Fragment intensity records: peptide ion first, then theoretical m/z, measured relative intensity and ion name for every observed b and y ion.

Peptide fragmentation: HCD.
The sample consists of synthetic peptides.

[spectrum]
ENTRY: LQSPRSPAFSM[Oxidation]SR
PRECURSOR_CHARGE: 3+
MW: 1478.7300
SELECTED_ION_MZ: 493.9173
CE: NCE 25
mz  Height  annotation
175.119  10  y1
242.150  150  b2
322.147  10  y5++
329.182  30  b3
496.218  30  y4
576.285  170  y10++
619.801  1000  y11++
643.287  30  y5
683.830  210  y12++
837.458  20  b8

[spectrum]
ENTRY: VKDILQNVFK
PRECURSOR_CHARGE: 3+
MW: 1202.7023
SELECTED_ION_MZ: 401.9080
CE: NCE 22
mz  Height  annotation
147.113  180  y1
197.128  20  y3++
228.171  70  b2
228.644  20  b4++
254.150  30  y4++
285.186  100  b5++
294.181  480  y2
318.179  120  y5++
343.198  100  b3
349.216  130  b6++
374.721  80  y6++
393.250  250  y3
406.237  70  b7++
455.771  20  b8++
456.282  710  b4
507.293  1000  y4
552.824  520  y9++
569.366  300  b5
635.351  690  y5
697.424  70  b6
748.435  60  y6
811.467  80  b7
910.536  20  b8
976.546  20  y8

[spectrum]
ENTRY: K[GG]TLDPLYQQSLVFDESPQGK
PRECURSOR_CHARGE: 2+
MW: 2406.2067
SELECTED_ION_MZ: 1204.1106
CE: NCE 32
mz  Height  annotation
344.193  200  b2
429.246  1000  y4
457.277  180  b3
516.278  430  y5
572.304  830  b4
645.320  240  y6
760.347  350  y7
782.441  330  b6
907.416  760  y8
918.462  150  y16++
945.504  290  b7
1006.484  470  y9
1073.563  230  b8
1119.568  260  y10
1201.621  100  b9
1206.600  350  y11
1334.659  190  y12
1462.717  230  y13
1500.806  120  b12
1625.781  280  y14
1835.917  460  y16
1950.944  130  y17